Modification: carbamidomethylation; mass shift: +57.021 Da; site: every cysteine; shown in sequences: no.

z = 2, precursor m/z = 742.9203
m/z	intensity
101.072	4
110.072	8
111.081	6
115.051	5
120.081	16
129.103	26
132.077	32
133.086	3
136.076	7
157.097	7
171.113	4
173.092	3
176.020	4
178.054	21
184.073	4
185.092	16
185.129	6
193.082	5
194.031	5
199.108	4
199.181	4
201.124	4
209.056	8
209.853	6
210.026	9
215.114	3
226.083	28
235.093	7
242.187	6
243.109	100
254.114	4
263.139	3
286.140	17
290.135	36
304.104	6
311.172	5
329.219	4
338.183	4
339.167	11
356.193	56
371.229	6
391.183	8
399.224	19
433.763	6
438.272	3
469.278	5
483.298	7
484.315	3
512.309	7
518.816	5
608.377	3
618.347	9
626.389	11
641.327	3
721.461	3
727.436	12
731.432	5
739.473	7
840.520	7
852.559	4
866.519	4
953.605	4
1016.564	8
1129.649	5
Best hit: NQLLGDIIKVTPSS
Estimated confidence: 95%
Modified residues: none | Formula: C65H113N17O22 | Calculated monoisotopic mass: 1483.8246 Da | Precursor mass error: +1.0 ppm | Share of listed intensity explained: 56% | Bond coverage: 9 of 13 | Residues the ladder does not order: N1-Q2, G5-D6, K9-V10
Assignments: {"243.109": "b2", "356.193": "b3", "290.135": "y3", "226.083": "b2-NH3", "399.224": "internal LLGD", "286.140": "internal LGD", "185.092": "internal PS", "339.167": "b3-NH3", "618.347": "y6", "1016.564": "y10", "391.183": "y4", "157.097": "internal PS-CO", "242.187": "internal IK", "193.082": "y2", "1129.649": "y11", "731.432": "y7", "469.278": "b4", "329.219": "internal KVT", "199.108": "internal TP", "101.072": "Imm-Q", "171.113": "internal LG", "338.183": "b3-H2O", "201.124": "internal VT", "215.114": "a2", "641.327": "b6"}

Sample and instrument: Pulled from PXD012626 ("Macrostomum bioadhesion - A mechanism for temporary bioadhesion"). Origin (species): Macrostomum lignano. Sample conditions: strain: DV1; material: tail tissue; extract: deglycosylated. Proteolysis: Lys-N. The instrument in this experiment was Q Exactive; ions were fragmented by HCD.